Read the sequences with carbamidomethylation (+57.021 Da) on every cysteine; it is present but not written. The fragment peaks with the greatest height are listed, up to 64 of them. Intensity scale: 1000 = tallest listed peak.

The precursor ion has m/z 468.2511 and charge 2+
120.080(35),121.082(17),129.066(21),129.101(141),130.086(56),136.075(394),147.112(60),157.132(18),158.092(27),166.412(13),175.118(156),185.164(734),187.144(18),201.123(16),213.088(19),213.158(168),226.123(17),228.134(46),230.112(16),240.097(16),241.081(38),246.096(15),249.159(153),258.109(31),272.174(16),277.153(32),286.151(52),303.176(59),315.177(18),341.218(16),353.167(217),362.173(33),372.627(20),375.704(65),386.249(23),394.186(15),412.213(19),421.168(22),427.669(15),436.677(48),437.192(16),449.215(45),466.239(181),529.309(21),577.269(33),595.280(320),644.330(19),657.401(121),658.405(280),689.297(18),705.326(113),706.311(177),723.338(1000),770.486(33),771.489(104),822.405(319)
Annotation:
| m/z | ion |
|---|---|
| 175.12 | y1 |
| 303.18 | y2 |
| 466.24 | y3 |
| 595.28 | y4 |
| 723.34 | y5 |
| 362.17 | y5++ |
| 822.41 | y6 |
| 213.16 | b2 |
| 341.22 | b3 |
| 158.09 | y1-NH3 |
| 286.15 | y2-NH3 |
| 449.22 | y3-NH3 |
| 577.27 | y4-H2O |
| 705.33 | y5-H2O |
| 706.31 | y5-NH3 |
| 353.17 | y5-H2O++ |
| 185.16 | a2 |
| 228.13 | int. VQ |
| 230.11 | int. QE-CO |
| 240.10 | int. QE-H2O |
| 258.11 | int. QE |
| 421.17 | int. QEY |
| 136.08 | imm Y |
ID: IVQEYQR
Estimated confidence: high
Intensity explained: 73%
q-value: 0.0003
Source protein: Stomatin-1 (sto-1, Q19200)
Taxon: Caenorhabditis elegans
Observed mass: 934.488 Da
Residues the ladder does not order: none

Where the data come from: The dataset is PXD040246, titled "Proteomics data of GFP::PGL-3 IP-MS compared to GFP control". organism=Caenorhabditis elegans. Sample details: material: embryos; treatment: heat stress (26 °C); extract: GFP-Trap immunoprecipitation. Cleaved with trypsin. Fragmentation by HCD; spectra measured on Orbitrap Exploris 480.